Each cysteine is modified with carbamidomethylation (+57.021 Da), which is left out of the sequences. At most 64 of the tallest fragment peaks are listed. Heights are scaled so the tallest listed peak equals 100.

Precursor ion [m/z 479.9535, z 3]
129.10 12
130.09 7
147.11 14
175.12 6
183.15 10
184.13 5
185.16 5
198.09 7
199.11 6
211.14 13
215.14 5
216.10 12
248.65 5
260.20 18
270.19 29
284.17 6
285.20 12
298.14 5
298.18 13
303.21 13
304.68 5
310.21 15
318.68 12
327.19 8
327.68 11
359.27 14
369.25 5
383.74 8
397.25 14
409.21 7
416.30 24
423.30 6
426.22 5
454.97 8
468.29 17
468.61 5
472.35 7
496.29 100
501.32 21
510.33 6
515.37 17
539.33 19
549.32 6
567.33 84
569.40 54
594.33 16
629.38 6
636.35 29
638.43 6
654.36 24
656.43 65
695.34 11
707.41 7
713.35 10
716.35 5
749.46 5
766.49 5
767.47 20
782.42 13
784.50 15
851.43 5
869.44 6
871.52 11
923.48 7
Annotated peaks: y1 +K 147.11, y2 +L 260.20, y3 +V 359.27, y4 +L 472.35, y5 +P 569.40, y5++ 285.20, y6 +S 656.43, y7 +Q 784.50, y8 +S 871.52, b2 +RL 270.19, b3++ +P 184.13, b4 +E 496.29, b4++ 248.65, b5 +A 567.33, b5++ 284.17, b6 +S 654.36, b6++ 327.68, b7 +Q 782.42, b8 +S 869.44, y1-H2O 129.10, y1-NH3 130.09, y6-H2O 638.43, y7-H2O 766.49, y7-NH3 767.47, y7-H2O++ 383.74, b3-H2O++ 175.12, b5-H2O 549.32, b6-H2O 636.35, b6-H2O++ 318.68, b8-H2O++ 426.22, a5 539.33, int(LP-CO) 183.15, int(SQ-H2O) 198.09, int(LP) 211.14, int(SQ) 216.10, int(PEA) 298.14, int(SPL) 298.18, int(PLV) 310.21, int(SPLV) 397.25, int(PLVL) 423.30
Likeliest peptide: RLPEASQSPLVLK (prob. 0.99)
Modified residues: none; Theoretical neutral mass: 1436.8351 Da; Error: +2.5 ppm; Share of listed intensity explained: 76%; Protein match: Metastasis-associated protein MTA1 (MTA1, Q13330); Location: 515-527; Organism: Homo sapiens; Precursor neutral mass: 1436.839 Da; Order not shown by the fragments: R1-L2

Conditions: Derived from Homo sapiens. The data were collected using HCD fragmentation.